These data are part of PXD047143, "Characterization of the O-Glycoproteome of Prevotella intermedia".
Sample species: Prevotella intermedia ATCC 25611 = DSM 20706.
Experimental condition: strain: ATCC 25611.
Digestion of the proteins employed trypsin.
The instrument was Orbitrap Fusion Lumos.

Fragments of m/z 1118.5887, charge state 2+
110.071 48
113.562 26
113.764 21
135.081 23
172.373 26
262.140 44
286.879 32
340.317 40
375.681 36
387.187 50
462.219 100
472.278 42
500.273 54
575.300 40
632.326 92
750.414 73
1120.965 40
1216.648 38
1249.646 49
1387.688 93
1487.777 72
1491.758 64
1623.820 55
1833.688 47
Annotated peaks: y2 +DK = 262.140, y4 +GE(+14.02) = 462.219, y5 +L = 575.300, y6 +G = 632.326, y13 = 1387.688, y15 +HV = 1623.820, b5 = 500.273, b7 +IH = 750.414, b12 = 1249.646, b14 +EL = 1491.758, y3-H2O = 387.187, a5 = 472.278, H immonium = 110.071
Candidate peptides:
1. IETGVIHVGDEVELLGLGE(+14.02)DK (very likely)
Modifications: methylation on E19 | Calculated monoisotopic mass: 2235.1634 Da | Bond coverage: 10 of 20 | Protein: Elongation factor Tu (tuf, A0A2G9IHV0) | Position in protein: 233-253